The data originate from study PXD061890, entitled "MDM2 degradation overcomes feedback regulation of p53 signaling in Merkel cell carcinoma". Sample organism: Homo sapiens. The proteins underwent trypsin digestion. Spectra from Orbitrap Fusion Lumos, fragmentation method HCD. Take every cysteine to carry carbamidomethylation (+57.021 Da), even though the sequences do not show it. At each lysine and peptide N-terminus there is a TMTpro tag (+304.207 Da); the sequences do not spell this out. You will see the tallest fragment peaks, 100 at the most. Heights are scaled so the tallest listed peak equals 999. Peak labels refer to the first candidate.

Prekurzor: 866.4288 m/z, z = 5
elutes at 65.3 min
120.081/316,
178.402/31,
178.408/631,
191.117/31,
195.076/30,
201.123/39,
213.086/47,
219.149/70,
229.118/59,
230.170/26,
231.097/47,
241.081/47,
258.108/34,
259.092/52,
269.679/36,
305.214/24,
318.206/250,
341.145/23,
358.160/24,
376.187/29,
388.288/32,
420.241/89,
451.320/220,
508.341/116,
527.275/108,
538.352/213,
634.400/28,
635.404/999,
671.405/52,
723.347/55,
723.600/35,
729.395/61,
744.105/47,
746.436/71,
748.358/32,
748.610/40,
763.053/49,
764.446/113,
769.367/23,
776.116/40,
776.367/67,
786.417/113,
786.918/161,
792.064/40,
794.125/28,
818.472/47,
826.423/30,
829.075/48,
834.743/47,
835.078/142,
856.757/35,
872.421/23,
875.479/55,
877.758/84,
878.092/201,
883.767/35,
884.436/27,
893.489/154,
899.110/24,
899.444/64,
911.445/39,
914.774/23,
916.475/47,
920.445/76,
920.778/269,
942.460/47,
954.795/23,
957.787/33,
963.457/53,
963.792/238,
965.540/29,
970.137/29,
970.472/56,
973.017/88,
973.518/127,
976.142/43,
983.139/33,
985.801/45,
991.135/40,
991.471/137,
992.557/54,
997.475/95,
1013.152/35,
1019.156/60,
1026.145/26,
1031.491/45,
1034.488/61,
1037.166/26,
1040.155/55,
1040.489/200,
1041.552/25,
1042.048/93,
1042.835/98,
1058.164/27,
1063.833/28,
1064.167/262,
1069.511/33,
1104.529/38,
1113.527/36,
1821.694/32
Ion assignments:
m/z 635.404: y3
m/z 120.081: imm. F
m/z 318.206: y3²⁺
m/z 451.320: y1
m/z 538.352: y2
m/z 878.092: b20³⁺ M+1
m/z 786.918: b11²⁺ M+1
m/z 893.489: y5
m/z 973.518: b14²⁺ M+1
m/z 764.446: y4
m/z 786.417: b11²⁺
m/z 527.275: b6²⁺
m/z 420.241: b1
m/z 973.017: b14²⁺
m/z 877.758: b20³⁺
m/z 920.445: b21³⁺
m/z 746.436: y4-H2O
m/z 729.395: b10²⁺
m/z 229.118: int. VE
m/z 1040.155: b24³⁺
m/z 875.479: y5-H2O
m/z 992.557: y6
m/z 963.457: b22³⁺
m/z 259.092: int. EE
m/z 916.475: b13²⁺
m/z 834.743: b19³⁺
m/z 231.097: int. ET
m/z 241.081: int. EE-H2O
m/z 213.086: int. ET-H2O
m/z 201.123: int. VE-CO
m/z 269.679: y2²⁺
m/z 258.108: int. EQ
m/z 957.787: y22³⁺
m/z 826.423: b12-NH3²⁺
m/z 376.187: int. FVE
m/z 1063.833: b25³⁺
m/z 1041.552: b15²⁺
m/z 305.214: intact tag
m/z 358.160: int. VEE
Candidates, best first:
1) N[Deamidated]GSFWRPPPLNPYLHGM[Oxidation]SEEQETEAFVEEPSK 98%
Mods: deamidation on N1 and oxidation on M17
Calculated monoisotopic mass: 4327.1029 Da
Precursor error: +1.1 ppm
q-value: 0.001
Protein: U2 snRNP-associated SURP motif-containing protein (U2SURP, O15042)
Location: 499-530
Organism: Homo sapiens
Order not fixed by the main ion series: G2-R6, P7-L10, P12-Y13, G16-E19, T23-E24